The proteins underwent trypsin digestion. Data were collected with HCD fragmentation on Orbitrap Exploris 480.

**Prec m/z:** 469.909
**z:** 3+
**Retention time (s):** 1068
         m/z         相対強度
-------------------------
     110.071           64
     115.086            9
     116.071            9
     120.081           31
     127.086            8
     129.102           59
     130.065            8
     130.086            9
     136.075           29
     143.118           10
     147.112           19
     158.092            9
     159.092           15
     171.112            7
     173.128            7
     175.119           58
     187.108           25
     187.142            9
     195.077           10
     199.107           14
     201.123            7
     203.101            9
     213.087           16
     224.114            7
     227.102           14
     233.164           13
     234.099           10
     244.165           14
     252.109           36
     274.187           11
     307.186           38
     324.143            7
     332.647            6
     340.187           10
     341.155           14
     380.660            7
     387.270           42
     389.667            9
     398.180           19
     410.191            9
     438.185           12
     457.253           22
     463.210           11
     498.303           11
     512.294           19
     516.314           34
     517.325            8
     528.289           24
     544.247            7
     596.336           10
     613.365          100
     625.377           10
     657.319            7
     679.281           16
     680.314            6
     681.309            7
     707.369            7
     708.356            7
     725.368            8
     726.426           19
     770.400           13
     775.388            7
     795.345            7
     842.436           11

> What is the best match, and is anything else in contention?
GGHWKNDPELVR
Match confidence: almost certain
Other possibilities: nothing close

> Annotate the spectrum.
110.071: imm H
158.092: y1-NH3+
159.092: imm W
175.119: y1+
199.107: PE-CO internal
213.087: DP internal
224.114: a3+
227.102: PE internal
234.099: b3-H2O+
252.109: b3+
274.187: y2+
307.186: y5++
324.143: HW internal
340.187: PEL internal
387.270: y3+
389.667: b7-NH3++
398.180: b7++
410.191: a4+
438.185: b4+
498.303: y4-H2O+
516.314: y4+
544.247: WKND internal
596.336: y5-NH3+
613.365: y5+
795.345: b7+
842.436: y7+

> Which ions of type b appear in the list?
b3, b4 and b7.

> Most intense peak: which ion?
m/z 613.365 represents y5+, namely the last 5 residues (PELVR), charge 1+.